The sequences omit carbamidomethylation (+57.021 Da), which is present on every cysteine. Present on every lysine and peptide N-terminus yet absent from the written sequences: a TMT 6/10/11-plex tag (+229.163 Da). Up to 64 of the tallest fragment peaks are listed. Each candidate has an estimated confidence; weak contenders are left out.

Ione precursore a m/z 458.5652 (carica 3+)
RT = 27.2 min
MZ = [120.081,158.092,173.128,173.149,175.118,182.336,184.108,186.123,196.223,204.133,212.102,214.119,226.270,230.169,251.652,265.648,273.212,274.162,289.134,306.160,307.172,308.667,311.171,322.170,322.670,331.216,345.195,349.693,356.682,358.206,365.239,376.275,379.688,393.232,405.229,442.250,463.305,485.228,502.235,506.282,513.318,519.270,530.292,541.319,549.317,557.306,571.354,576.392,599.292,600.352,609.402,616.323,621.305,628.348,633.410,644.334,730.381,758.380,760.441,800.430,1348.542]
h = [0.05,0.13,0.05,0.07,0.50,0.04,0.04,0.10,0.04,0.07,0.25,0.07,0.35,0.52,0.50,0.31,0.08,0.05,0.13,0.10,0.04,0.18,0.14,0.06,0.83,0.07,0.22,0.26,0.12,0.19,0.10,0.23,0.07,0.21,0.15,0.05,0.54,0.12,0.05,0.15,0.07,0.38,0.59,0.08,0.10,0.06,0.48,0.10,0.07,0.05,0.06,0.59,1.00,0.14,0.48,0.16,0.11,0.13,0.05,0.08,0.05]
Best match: EFDHPNVMR [high]
Mods: only the fixed ones
Formula: C57[13C]4H93N16[15N]O17S
Calculated mass: 1372.6761 Da
Precursor mass error: -1.7 ppm
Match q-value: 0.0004
From protein: Tyrosine-protein kinase receptor UFO (AXL, P30530)
Fragment ions:
621.305: b3
616.323: y5
230.169: intact tag
175.118: y1
519.270: y4
308.667: y5^2
405.229: y3
506.282: b2
311.171: PNV internal
158.092: y1-17
289.134: y2-17
758.380: b4
485.228: b6^2
306.160: y2
331.216: a1
599.292: y5-17
379.688: b4^2
502.235: y4-17
120.081: imm F

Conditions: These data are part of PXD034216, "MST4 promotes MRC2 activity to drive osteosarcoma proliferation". Organism of origin: Homo sapiens. Sample details: strain: SaOS-2; material: osteosarcoma cells; tmt mix: MST4 overexpression and empty vector control, three replicates each. Digestion enzyme: trypsin. The fragmentation method was HCD, and the measurements were made on Orbitrap Fusion.